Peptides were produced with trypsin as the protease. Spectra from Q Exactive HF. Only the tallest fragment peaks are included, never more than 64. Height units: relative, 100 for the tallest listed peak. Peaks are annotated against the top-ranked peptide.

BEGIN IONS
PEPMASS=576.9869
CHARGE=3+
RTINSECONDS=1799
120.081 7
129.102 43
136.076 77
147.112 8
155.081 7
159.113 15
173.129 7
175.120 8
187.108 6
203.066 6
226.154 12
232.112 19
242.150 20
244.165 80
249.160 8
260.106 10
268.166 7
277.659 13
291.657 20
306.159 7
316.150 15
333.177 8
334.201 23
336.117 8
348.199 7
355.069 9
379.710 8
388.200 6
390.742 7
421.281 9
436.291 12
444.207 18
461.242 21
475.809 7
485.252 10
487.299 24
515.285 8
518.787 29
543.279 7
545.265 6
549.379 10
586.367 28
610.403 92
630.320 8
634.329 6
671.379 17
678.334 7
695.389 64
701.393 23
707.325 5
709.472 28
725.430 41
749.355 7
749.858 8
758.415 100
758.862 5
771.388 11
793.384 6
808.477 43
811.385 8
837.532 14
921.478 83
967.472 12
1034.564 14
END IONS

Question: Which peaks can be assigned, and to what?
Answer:
- y1 +K, 147.112
- y2 +P, 244.165
- y4 +SR, 487.299
- y5 +V, 586.367
- y6 +D, 701.393
- y7 +G, 758.415
- y7^2+, 379.710
- y8 +Y, 921.478
- y8^2+, 461.242
- y9 +I, 1034.564
- y12^2+ +PPI, 671.379
- b2 +C(cam)V, 260.106
- b3 +K, 388.200
- b4 +P, 485.252
- b5^2+ +P, 291.657
- b6 +I, 695.389
- b6^2+, 348.199
- b7 +I, 808.477
- y1-H2O, 129.102
- y2-H2O, 226.154
- a2, 232.112
- internal VS-CO, 159.113
- internal VS, 187.108
- internal YGD, 336.117
- internal PPII, 421.281
- internal KPPI, 436.291
- Imm-Y, 136.076

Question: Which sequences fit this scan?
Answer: {"C(cam)VKPPIIYGDVSRPK": "confident, 99%"}

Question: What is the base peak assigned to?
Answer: m/z 758.415 is identified as y7, representing the last 7 residues (GDVSRPK), charge 1+.

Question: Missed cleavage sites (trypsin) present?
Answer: No.